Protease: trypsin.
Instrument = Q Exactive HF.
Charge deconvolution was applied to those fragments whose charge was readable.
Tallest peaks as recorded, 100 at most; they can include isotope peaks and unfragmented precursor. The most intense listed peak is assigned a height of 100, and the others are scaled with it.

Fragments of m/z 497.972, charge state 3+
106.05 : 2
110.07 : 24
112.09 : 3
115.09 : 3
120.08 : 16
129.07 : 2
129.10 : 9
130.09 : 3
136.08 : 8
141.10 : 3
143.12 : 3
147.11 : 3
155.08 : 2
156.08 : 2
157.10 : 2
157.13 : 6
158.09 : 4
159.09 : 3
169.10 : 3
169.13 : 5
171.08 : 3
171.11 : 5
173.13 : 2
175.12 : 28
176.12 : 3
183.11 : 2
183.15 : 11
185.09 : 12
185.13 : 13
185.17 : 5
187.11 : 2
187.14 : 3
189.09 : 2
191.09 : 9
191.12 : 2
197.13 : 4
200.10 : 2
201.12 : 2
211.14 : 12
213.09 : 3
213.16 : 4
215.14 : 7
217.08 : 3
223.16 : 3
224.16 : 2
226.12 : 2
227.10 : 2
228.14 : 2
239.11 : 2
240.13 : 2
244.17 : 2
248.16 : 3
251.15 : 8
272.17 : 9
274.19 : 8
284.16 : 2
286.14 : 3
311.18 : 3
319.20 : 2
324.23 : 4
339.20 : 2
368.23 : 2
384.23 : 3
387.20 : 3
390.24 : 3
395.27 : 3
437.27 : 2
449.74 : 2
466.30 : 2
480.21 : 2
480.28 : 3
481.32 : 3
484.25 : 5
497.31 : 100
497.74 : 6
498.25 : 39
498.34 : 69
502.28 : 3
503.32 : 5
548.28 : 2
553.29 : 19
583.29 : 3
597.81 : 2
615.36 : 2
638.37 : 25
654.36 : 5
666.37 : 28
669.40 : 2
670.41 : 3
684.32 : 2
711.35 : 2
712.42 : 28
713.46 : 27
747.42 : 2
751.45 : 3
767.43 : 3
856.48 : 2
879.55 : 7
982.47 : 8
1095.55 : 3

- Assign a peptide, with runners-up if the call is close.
  1. QRPGNIIPIIAATK	0.98

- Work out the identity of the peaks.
  imm(R-NH3)	112.09
y1-H2O	129.10
y1-NH3	130.09
y1	147.11
y4-NH3++	187.11
y2	248.16
y3	319.20
y4	390.24
y5	503.32
b5	553.29
a6	638.37
b6	666.37
y7	713.46

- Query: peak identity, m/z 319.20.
  For m/z 319.20, the assignment is y3: the last 3 residues (ATK), charge 1+.

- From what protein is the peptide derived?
  L-glyceraldehyde 3-phosphate reductase (gpr1, A0ABY3YXR3), residues 269 to 282.

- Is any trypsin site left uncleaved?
  Missed sites: 0.

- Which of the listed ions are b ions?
  b5 and b6.